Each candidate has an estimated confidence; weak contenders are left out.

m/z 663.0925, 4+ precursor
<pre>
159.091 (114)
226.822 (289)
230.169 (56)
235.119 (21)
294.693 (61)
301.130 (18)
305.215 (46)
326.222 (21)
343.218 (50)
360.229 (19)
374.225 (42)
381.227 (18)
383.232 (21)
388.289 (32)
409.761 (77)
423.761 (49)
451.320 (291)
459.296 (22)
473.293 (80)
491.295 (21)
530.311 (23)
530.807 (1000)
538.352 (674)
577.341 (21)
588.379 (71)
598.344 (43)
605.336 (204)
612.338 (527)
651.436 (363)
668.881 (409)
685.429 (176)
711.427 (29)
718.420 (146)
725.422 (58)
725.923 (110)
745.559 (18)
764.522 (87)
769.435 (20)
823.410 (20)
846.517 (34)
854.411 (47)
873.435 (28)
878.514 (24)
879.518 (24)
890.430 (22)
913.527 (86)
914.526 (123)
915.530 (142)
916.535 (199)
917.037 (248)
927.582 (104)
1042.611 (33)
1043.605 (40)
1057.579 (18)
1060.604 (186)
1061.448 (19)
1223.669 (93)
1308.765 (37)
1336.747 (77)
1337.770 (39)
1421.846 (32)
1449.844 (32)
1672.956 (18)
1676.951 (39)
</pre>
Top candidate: [+304.2071]-WNIWTGETHYDAWPHK[+304.2071], firm, 99%
Modified residues: a TMTpro tag on the N-terminus and a TMTpro tag on K16
Calculated mass: 2648.3421 Da
Error: -0.5 ppm
Share of listed intensity explained: 18%
Backbone bonds with an ion: 9 of 15
Neutral mass: 2648.341 Da
Residues whose order the peaks leave open: T5-Y10, A12-W13
Fragment matches: y1 451.320, y2 588.379, y2 2+ 294.693, y3 685.429, y3 2+ 343.218, y6 1057.579, y12 2+ 873.435, b1 491.295, b2 605.336, b3 718.420, b11 2+ 854.411, a2 577.341, immonium W 159.091, whole tag 305.215
Likely co-fragmented peptide: [+304.2071]-RAQSVVDYLISK[+304.2071] [z=3] - y2 538.352, y3 651.436, y4 764.522, b5 846.517, y5 927.582, y6 1042.611, b7 1060.604, b8 1223.669, b9 1336.747, b10 1449.844

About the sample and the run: Enzyme: trypsin. Note that the instrument was Orbitrap Fusion Lumos.